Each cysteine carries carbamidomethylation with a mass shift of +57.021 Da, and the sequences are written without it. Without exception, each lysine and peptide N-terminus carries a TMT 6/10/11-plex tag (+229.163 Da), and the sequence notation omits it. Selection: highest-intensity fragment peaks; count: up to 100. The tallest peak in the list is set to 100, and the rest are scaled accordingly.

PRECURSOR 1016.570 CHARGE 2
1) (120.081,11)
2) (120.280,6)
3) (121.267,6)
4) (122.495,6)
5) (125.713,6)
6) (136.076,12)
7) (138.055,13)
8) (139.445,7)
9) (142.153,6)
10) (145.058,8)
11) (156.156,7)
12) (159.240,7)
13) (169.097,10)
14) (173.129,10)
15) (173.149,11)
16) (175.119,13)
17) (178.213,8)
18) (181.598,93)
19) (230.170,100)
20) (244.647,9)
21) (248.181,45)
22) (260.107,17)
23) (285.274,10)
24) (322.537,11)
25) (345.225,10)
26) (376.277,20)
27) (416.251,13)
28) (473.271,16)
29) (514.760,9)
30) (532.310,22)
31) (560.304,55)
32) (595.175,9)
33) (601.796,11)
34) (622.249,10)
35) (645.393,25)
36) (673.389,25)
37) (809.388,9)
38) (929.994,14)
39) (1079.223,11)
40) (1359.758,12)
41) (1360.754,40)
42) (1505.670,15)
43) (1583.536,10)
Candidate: WGSLPPPGGLGGPWVAVR - 0.90
Modified residues: only the fixed ones
Monoisotopic mass: 2031.1257 Da
Explained intensity: 38%
Cleavages seen: 6 of 17
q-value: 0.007
Source protein: Probable N-acetyltransferase 14 (Nat14, A6KNQ5)
Protein positions: 85-102
Taxon: Rattus norvegicus
Measured neutral mass: 2031.125 Da
Interpreted peaks: 175.12 (y1); 230.17 (cleaved tag); 345.23 (y3); 416.25 (b1); 473.27 (b2); 532.31 (a3); 560.30 (b3); 645.39 (a4); 673.39 (b4); 1359.76 (y14)

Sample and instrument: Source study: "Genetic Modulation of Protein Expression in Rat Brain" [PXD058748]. The sample was obtained from Rattus norvegicus. Sample conditions: material: whole brain. Proteins were digested with trypsin. Data were collected with HCD fragmentation on Orbitrap Fusion.